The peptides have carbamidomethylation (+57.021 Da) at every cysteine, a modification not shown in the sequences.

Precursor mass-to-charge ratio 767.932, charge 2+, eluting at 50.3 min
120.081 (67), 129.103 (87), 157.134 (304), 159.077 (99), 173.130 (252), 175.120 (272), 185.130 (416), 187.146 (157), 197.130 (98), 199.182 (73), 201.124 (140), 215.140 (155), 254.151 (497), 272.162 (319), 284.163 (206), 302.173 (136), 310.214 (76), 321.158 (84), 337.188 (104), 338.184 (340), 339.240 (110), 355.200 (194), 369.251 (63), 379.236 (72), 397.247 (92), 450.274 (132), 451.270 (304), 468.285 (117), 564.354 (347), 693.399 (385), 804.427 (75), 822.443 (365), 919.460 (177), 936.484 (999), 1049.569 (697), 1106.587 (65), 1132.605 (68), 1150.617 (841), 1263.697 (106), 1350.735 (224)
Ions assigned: y1 +R = 175.120, y2 +Y = 338.184, y3 +L = 451.270, y4 +L = 564.354, y5 +E = 693.399, y6 +E = 822.443, y7 +N = 936.484, y8 +L = 1049.569, y9 +T = 1150.617, y10 +L = 1263.697, y11 +S = 1350.735, b2 +IA = 185.130, b3 +S = 272.162, y2-NH3 = 321.158, y6-H2O = 804.427, y7-NH3 = 919.460, y9-H2O = 1132.605, b3-H2O = 254.151, b5-H2O = 468.285, a2 = 157.134, internal-AS = 159.077, internal-SL-CO = 173.130, internal-LT-CO = 187.146, internal-LT-H2O = 197.130, internal-SL = 201.124, internal-LT = 215.140, internal-SLT-H2O = 284.163, internal-SLT = 302.173
Putative IDs:
#1 IASLTLNEELLYR, 0.99
Chemical formula: C69H115N17O22 | Calculated mass: 1533.8403 Da | Source protein: Calpain-8 (CAPN8, A6NHC0) | Residues whose order the peaks leave open: I1-A2

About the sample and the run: Sample source (organism): Homo sapiens. Fragmentation by HCD.